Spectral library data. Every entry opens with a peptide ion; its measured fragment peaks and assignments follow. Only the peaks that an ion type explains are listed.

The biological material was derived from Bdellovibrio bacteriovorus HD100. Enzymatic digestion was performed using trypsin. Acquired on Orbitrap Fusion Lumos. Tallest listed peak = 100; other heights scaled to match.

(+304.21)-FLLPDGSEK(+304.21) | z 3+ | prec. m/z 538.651
213.09  16 int(PD);
270.11  12 int(PDG);
281.68  6 y2-H2O++;
305.21  11 intact tag;
357.14  4 int(PDGS);
424.29  11 a1;
451.32  42 y1;
452.28  59 b1;
459.75  6 y6-H2O++;
468.75  15 y6++;
562.35  5 y2-H2O;
565.37  100 b2;
580.36  22 y2;
650.46  11 a3;
667.39  8 y3;
678.45  59 b3;
706.40  4 y4-H2O;
724.42  20 y4;
821.43  5 y5-H2O;
839.44  22 y5;
918.49  4 y6-H2O;
936.50  7 y6
Reliability: 0.99

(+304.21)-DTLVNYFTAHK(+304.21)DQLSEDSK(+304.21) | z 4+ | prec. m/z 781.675
305.21  20 intact tag;
420.24  22 b1;
451.32  35 y1;
521.29  33 b2;
538.35  54 y2;
599.00  17 y10+++;
634.37  90 b3;
653.38  30 y3;
672.03  22 b12+++;
714.72  26 b13+++;
733.44  69 b4;
777.42  24 precursor-NH3++++;
829.47  34 y9++;
847.48  100 b5;
862.78  10 b17+++;
869.45  60 y5;
897.99  40 y10++;
982.53  32 y6;
984.04  34 y12++;
1010.55  32 b6;
1057.57  16 y13++;
1110.60  17 y7;
1157.61  11 b7;
1225.62  20 y8;
1329.69  13 b9
Reliability: 0.99

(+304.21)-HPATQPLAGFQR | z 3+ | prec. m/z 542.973
175.12  15 y1;
221.64  6 b1++;
270.17  10 b2++;
305.21  5 intact tag;
305.69  21 b3++;
347.20  34 b4-H2O++;
356.21  6 b4++;
394.72  4 y7++;
411.23  11 b5-H2O++;
414.28  25 a1;
420.24  8 b5++;
442.27  100 b1;
507.27  14 y4;
578.30  32 y5;
610.36  6 b3;
691.39  15 y6;
693.40  6 b4-H2O;
711.41  5 b4;
771.41  6 y7-NH3;
788.44  92 y7;
899.47  8 y8-NH3;
916.50  8 y8;
1017.55  13 y9;
1185.64  4 y11
Reliability: 0.99

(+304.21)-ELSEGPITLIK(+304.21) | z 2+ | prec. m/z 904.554
305.21  21 intact tag;
406.26  10 a1;
434.26  65 b1;
451.32  100 y1;
547.34  35 b2;
564.40  44 y2;
634.37  31 b3;
677.49  28 y3;
763.42  58 b4;
778.54  41 y4;
820.44  56 b5;
895.55  23 precursor-H2O++;
988.67  27 y6;
1002.58  18 a7;
1030.57  33 b7;
1045.69  40 y7;
1113.61  15 b8-H2O;
1131.62  31 b8;
1226.69  15 b9-H2O;
1244.71  30 b9;
1261.77  16 y9;
1357.79  37 b10;
1374.85  16 y10
Reliability: 0.99

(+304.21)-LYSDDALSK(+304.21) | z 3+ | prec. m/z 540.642
136.08  7 immonium Y;
203.07  5 int(SD);
231.06  4 int(DD);
269.68  2 y2++;
300.08  2 int(SDD-H2O);
305.21  8 intact tag;
318.09  10 int(SDD);
390.30  7 a1;
418.30  43 b1;
451.32  36 y1;
481.16  3 int(YSDD);
520.34  3 y2-H2O;
538.35  100 y2;
553.37  2 a2;
581.36  35 b2;
633.42  3 y3-H2O;
650.38  4 b3-H2O;
651.44  13 y3;
668.39  11 b3;
722.47  2 y4;
783.42  16 b4;
880.43  2 b5-H2O;
898.45  73 b5;
941.49  6 a6;
969.48  33 b6
Reliability: 0.99